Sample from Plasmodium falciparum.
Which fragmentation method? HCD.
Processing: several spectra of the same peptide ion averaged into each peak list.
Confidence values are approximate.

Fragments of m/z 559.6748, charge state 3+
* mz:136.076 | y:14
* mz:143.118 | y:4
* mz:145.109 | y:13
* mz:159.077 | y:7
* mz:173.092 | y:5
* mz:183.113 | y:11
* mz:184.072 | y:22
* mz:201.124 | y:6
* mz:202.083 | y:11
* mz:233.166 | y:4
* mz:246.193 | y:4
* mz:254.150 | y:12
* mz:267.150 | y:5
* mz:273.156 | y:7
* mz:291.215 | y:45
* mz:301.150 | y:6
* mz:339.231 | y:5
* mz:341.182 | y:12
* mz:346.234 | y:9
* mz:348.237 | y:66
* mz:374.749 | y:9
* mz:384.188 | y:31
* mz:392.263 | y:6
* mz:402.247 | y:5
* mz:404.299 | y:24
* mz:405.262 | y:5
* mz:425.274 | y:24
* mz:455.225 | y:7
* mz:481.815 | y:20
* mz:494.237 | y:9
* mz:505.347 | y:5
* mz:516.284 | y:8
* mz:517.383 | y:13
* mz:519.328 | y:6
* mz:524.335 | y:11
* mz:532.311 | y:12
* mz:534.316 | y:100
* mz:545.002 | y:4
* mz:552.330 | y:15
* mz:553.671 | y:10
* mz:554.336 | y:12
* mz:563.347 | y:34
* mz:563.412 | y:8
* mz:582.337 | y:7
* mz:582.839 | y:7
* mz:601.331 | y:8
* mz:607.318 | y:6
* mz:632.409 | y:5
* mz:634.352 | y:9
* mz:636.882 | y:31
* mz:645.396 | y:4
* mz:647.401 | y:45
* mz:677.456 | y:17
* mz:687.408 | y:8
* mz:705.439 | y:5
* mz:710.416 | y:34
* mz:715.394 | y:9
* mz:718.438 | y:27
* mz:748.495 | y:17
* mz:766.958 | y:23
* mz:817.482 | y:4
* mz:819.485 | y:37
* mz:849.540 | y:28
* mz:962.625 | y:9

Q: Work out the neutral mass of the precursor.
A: Take the m/z, subtract 1.00728, multiply what remains by 3, and you get 1676.003 Da.

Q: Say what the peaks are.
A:
  534.316 b3-H2O
  291.215 y1
  563.347 y7++
  710.416 y9++
  636.882 y8++
  849.540 y5
  425.274 y5++
  481.815 y6++
  748.495 y4
  677.456 y3
  552.330 b3
  136.076 imm. Y
  145.109 cleaved tag
  524.335 a3
  553.671 parent-H2O+++
  374.749 y4++
  962.625 y6
  715.394 b4
  563.412 y2
  687.408 a4
  173.092 int(TA)
  405.262 b2
  339.231 y3++

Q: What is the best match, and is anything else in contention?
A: (+144.10)-IFFYLTANK(+144.10)K(+144.10) (confident, 99%)

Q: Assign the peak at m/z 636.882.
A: m/z 636.882: y8++, the last 8 residues (FYLTANKK), charge 2+.

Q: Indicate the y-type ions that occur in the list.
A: y1, y2, y3, y4, y5, y6, y7, y8 and y9.